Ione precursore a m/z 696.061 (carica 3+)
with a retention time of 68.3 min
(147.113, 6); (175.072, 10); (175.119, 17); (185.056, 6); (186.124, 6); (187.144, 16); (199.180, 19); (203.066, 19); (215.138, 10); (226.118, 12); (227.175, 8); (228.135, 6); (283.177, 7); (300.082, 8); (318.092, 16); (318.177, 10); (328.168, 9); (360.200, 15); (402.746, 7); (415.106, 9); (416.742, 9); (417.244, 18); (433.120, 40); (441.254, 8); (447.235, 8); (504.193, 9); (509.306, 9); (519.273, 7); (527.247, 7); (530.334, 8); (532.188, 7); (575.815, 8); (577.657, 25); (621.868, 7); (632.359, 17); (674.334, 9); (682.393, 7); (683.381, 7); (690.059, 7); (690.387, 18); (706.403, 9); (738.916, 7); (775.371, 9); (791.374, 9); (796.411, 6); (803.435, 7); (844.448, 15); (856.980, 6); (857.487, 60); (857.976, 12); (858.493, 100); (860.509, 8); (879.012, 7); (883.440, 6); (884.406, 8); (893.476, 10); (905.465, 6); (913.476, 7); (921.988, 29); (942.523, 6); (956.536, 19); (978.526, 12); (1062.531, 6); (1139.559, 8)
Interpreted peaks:
y1 175.12
y5 674.33
y7 844.45
y12++ 706.40
y14+++ 577.66
b2 227.18
b4 519.27
b10++ 621.87
b14++ 856.98
b16++ 956.54
y15-NH3++ 921.99
y16-NH3++ 978.53
a2 199.18
prec-H2O+++ 690.06
prec-NH3+++ 690.39
Rank 1: LLEYRLNALRGLWNAQR
Estimated confidence: high
Runners-up: none close
Molecular formula: C94H152N30O24
Theoretical neutral mass: 2085.1596 Da
Explained intensity: 25%
Backbone bonds with an ion: 8 of 16
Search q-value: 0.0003
Source protein: HECT domain E3 ubiquitin protein ligase 4 (Hectd4, E9Q2E4)
Residues: 92-108
Species: Mus musculus
Observed mass: 2085.161 Da
Probable second peptide in the scan: DSDDVPMVLVGNK [z=2] - y1 147.11, b2 203.07, b3 318.09, y3 318.18, y4 417.24, b4 433.12, b5 532.19, y8 857.49

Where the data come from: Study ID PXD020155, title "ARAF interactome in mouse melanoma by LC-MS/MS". Sample source (organism): Mus musculus. Conditions of this sample: strain: NRAS-mutated mouse melanoma cells; material: cultured melanoma cells; medium: HAM F-12 with 10% fetal bovine serum; extract: anti-ARAF immunoprecipitation, on-bead tryptic digest. The proteins were cleaved with trypsin. Measured on Q Exactive HF-X (HCD).